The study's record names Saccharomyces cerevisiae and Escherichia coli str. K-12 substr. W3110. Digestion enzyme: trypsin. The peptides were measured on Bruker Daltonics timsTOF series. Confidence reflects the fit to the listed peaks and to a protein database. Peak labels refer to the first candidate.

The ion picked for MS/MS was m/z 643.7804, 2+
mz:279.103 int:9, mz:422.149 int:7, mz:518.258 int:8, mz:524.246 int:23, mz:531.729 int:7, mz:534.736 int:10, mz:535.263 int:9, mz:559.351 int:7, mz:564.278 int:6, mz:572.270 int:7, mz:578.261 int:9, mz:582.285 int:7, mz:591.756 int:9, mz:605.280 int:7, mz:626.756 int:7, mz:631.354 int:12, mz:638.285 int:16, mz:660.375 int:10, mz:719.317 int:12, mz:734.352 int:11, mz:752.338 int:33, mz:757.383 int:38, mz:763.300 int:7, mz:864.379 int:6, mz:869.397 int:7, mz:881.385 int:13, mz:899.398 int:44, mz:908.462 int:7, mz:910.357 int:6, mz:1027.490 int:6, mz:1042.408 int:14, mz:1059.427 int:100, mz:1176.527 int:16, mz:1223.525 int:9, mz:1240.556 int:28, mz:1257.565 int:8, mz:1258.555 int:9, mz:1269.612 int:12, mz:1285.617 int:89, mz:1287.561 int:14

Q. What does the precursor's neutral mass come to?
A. Take the m/z, subtract 1.00728, multiply what remains by 2, and you get 1285.546 Da.

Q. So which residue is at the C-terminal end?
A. Y, that is, tyrosine.

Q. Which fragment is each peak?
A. 524.25 y4 | 638.29 y5 | 752.34 y6 | 899.40 y7 | 1059.43 y8 | 881.39 y7-H2O | 1042.41 y8-NH3 | 422.15 C(+57.02)FN internal

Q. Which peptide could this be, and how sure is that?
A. NIC(+57.02)FNNARDY
Certainty: 99%
Also possible: none close

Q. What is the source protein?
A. Uronate isomerase (uxaC, Q8XAI7, Escherichia coli), residues 455 to 464.